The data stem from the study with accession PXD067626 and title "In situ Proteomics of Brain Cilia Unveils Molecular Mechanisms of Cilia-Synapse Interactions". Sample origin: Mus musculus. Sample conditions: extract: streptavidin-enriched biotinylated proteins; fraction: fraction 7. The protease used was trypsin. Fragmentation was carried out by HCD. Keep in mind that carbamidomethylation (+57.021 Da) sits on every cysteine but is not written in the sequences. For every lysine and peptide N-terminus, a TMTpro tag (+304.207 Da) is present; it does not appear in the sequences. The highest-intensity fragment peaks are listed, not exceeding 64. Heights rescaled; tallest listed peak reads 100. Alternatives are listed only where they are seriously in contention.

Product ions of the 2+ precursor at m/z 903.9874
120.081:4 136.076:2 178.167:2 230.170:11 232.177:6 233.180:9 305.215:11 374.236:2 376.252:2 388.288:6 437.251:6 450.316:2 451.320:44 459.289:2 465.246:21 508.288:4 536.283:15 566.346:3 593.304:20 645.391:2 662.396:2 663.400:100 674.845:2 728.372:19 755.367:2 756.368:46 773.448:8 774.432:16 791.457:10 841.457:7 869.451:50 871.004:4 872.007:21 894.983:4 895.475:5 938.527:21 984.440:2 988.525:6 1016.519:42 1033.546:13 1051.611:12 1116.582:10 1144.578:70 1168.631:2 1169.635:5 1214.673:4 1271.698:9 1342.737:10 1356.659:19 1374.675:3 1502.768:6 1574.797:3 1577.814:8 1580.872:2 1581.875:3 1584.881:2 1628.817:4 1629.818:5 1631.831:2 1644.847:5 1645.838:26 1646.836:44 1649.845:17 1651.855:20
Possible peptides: {"CAGYLFQPDK": 0.99}
Calculated monoisotopic mass: 1805.9631 Da; Precursor mass error: -1.6 ppm; Explained intensity: 71%; Bonds covered: 9 of 9; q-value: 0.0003; Protein match: Glutamate decarboxylase 1 (Gad1, P48318); Protein's organism: Mus musculus
Marked peaks:
120.081 4 imm F
136.076 2 imm Y
178.167 2 ?
230.170 11 ?
232.177 6 ?
233.180 9 ?
305.215 11 whole tag
374.236 2 ?
376.252 2 ?
388.288 6 ?
437.251 6 a1
450.316 2 ?
451.320 44 y1
459.289 2 ?
465.246 21 b1
508.288 4 a2
536.283 15 b2
566.346 3 y2
593.304 20 b3
645.391 2 y3-H2O
662.396 2 ?
663.400 100 y3
674.845 2 ?
728.372 19 a4
755.367 2 ?
756.368 46 b4
773.448 8 y4-H2O
774.432 16 y4-NH3
791.457 10 y4
841.457 7 a5
869.451 50 b5
871.004 4 ?
872.007 21 ?
894.983 4 p-H2O^2+
895.475 5 p-NH3^2+
938.527 21 y5
984.440 2 ?
988.525 6 a6
1016.519 42 b6
1033.546 13 ?
1051.611 12 y6
1116.582 10 a7
1144.578 70 b7
1168.631 2 ?
1169.635 5 ?
1214.673 4 y7
1271.698 9 y8
1342.737 10 y9
1356.659 19 b9
1374.675 3 ?
1502.768 6 ?
1574.797 3 ?
1577.814 8 ?
1580.872 2 ?
1581.875 3 ?
1584.881 2 ?
1628.817 4 ?
1629.818 5 ?
1631.831 2 ?
1644.847 5 ?
1645.838 26 ?
1646.836 44 ?
1649.845 17 ?
1651.855 20 ?